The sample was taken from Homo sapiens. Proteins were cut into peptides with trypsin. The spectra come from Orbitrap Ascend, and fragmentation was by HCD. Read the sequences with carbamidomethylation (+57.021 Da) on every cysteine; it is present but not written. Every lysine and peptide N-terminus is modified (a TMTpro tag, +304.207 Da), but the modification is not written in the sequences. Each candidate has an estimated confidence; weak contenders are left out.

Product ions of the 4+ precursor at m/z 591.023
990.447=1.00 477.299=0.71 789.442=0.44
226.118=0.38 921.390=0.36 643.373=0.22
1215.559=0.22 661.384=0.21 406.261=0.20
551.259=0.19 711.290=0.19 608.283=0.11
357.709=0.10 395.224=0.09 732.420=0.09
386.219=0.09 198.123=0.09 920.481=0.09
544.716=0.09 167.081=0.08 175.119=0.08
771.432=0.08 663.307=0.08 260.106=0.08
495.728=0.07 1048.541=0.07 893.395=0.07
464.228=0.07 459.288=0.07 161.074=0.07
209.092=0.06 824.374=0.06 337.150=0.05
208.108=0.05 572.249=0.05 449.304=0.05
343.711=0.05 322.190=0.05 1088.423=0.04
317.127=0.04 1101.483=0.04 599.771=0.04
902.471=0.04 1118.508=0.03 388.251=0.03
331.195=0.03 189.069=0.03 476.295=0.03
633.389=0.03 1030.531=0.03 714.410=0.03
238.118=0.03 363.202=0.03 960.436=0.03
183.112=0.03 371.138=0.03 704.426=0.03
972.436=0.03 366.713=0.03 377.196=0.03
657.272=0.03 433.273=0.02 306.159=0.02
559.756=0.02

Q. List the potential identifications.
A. TAPSAGMQPQPS[Phospho]LCSSAMR
Assignment confidence: 99%

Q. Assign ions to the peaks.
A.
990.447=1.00 [y9-H3PO4+] 477.299=0.71 [b2+] 789.442=0.44 [b6+]
226.118=0.38 [internal QP] 921.390=0.36 [?] 643.373=0.22 [b4-H2O+]
1215.559=0.22 [y11-H3PO4+] 661.384=0.21 [b4+] 406.261=0.20 [b1+]
551.259=0.19 [y5+] 711.290=0.19 [y6+] 608.283=0.11 [y11-H3PO4++]
357.709=0.10 [?] 395.224=0.09 [?] 732.420=0.09 [b5+]
386.219=0.09 [?] 198.123=0.09 [internal QP-CO] 920.481=0.09 [b7+]
544.716=0.09 [y9++] 167.081=0.08 [?] 175.119=0.08 [y1+]
771.432=0.08 [b6-H2O+] 663.307=0.08 [?] 260.106=0.08 [internal MQ]
495.728=0.07 [y9-H3PO4++] 1048.541=0.07 [b8+] 893.395=0.07 [y8-H3PO4+]
464.228=0.07 [y4+] 459.288=0.07 [b2-H2O+] 161.074=0.07 [internal GM-CO]
209.092=0.06 [?] 824.374=0.06 [y7+] 337.150=0.05 [?]
208.108=0.05 [?] 572.249=0.05 [internal PSAGMQ] 449.304=0.05 [a2+]
343.711=0.05 [?] 322.190=0.05 [?] 1088.423=0.04 [y9+]
317.127=0.04 [internal GMQ] 1101.483=0.04 [?] 599.771=0.04 [?]
902.471=0.04 [b7-H2O+] 1118.508=0.03 [y10-H3PO4+] 388.251=0.03 [?]
331.195=0.03 [?] 189.069=0.03 [internal GM] 476.295=0.03 [?]
633.389=0.03 [a4+] 1030.531=0.03 [b8-H2O+] 714.410=0.03 [b5-H2O+]
238.118=0.03 [?] 363.202=0.03 [?] 960.436=0.03 [?]
183.112=0.03 [?] 371.138=0.03 [?] 704.426=0.03 [a5+]
972.436=0.03 [?] 366.713=0.03 [?] 377.196=0.03 [y3+]
657.272=0.03 [y11++] 433.273=0.02 [?] 306.159=0.02 [y2+]
559.756=0.02 [y10-H3PO4++]